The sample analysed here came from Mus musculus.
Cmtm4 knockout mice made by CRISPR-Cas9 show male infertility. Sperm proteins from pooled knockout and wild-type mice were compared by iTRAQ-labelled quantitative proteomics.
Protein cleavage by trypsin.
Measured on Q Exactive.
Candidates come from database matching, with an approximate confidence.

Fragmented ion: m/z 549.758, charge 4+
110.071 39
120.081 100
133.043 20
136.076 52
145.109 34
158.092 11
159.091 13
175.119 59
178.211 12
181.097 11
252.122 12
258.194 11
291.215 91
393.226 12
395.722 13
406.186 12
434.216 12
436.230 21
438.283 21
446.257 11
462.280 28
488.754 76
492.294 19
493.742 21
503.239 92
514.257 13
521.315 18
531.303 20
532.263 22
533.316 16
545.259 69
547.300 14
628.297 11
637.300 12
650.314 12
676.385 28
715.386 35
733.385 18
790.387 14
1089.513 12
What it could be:
  [iTRAQ4plex]-EAPFTHFDPSC[Carbamidomethyl]LFPAC[Carbamidomethyl]R | good, 90%
PTMs: an iTRAQ 4-plex tag on the N-terminus, carbamidomethylation on C11 and carbamidomethylation on C16
Elemental formula: C96[13C]3H142N25[15N]O27S2
Theoretical neutral mass: 2195.0050 Da
Protein: Carbonic anhydrase 3 (Ca3, P16015)
Observed mass: 2195.003 Da
Annotated peaks: 110.071 is immonium H | 120.081 is immonium F | 133.043 is immonium C(cam) | 145.109 is whole tag | 158.092 is y1-NH3 | 175.119 is y1 | 252.122 is y4(2+) | 406.186 is y3 | 503.239 is y4 | 545.259 is b8(2+) | 628.297 is b10-H2O(2+) | 637.300 is b10(2+) | 650.314 is y5 | 1089.513 is b8